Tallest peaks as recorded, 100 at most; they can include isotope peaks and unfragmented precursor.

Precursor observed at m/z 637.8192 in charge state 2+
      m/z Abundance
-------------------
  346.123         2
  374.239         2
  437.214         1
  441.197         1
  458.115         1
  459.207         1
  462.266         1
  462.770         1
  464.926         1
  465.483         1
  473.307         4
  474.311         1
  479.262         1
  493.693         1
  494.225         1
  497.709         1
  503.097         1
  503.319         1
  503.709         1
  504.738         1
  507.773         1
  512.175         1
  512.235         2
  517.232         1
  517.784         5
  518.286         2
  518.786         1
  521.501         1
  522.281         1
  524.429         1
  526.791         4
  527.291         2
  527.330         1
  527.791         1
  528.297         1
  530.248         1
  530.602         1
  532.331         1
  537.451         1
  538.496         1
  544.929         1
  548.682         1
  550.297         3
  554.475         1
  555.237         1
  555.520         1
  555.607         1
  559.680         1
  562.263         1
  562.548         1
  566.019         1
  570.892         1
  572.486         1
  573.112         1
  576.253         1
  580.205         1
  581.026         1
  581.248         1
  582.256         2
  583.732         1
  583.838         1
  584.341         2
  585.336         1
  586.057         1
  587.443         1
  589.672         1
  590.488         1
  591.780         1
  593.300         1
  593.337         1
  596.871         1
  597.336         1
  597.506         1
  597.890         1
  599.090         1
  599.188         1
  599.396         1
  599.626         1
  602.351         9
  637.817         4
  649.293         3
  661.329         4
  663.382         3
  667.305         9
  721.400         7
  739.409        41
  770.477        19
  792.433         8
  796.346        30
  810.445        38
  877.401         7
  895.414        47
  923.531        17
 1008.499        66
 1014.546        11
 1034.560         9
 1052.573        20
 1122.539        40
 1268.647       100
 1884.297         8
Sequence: MEDEPAVDIKK (confidence 60%); or none of these (confidence 40%)
Observed mass: 1273.624 Da
Fragment ions: y7 = 770.477, y9 = 1014.546, parent²⁺ = 637.817, y4 = 503.319, y9²⁺ = 507.773

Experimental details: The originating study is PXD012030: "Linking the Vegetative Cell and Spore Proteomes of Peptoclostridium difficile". The sample analysed here came from Clostridioides difficile 630. The study compares the proteomes of Peptoclostridium difficile vegetative cells and spores. 15N-labelled vegetative cells are mixed with unlabelled spores for relative quantification of proteins shared or specific to each cell form. The sample: strain: 630; method: 15N metabolic labelling; ZIC-HILIC fractionation; nanoLC FT-ICR MS/MS. Protease used: trypsin.